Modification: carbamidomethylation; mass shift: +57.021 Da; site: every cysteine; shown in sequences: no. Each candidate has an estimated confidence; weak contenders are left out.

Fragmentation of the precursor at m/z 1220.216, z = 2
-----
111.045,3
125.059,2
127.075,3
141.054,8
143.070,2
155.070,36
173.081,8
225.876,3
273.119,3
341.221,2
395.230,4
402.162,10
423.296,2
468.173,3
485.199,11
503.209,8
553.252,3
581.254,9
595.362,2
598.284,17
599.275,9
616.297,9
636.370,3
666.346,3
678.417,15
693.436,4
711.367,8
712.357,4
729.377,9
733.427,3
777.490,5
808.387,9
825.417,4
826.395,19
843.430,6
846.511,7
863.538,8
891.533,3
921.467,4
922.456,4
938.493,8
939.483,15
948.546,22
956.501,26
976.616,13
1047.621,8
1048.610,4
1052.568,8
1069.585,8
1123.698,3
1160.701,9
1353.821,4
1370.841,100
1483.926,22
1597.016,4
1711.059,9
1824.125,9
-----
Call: TGNETILNLIPLLVGNVGLIFTK [99%]
Bond coverage: 15 of 22
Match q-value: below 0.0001
Organism: Solanum lycopersicum
Annotated peaks: {"1370.84": "y13", "956.50": "b9", "1483.93": "y14", "948.55": "y9", "826.40": "b8-NH3", "598.28": "b6-H2O", "678.42": "y6", "939.48": "b9-NH3", "485.20": "b5-H2O", "402.16": "b4", "599.28": "b6-NH3", "1824.13": "y17", "1711.06": "y16", "616.30": "b6", "1160.70": "y11", "729.38": "b7", "1047.62": "y10", "938.49": "b9-H2O", "503.21": "b5", "1069.59": "b10", "711.37": "b7-H2O", "1052.57": "b10-NH3", "843.43": "b8", "777.49": "y7", "395.23": "y3", "825.42": "b8-H2O", "1597.02": "y15", "712.36": "b7-NH3", "1353.82": "y13-NH3", "891.53": "y8", "273.12": "b3", "423.30": "internal PLLV", "341.22": "internal ILN"}

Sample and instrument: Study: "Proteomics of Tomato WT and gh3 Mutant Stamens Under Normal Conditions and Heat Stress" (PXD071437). The sample was taken from Solanum lycopersicum. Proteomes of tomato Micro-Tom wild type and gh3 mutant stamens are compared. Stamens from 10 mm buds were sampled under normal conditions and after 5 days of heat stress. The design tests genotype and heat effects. Recorded for this sample: strain: Micro-Tom; material: stamens from 10 mm floral buds. Proteins were proteolysed with trypsin. The measurements were made on Q Exactive.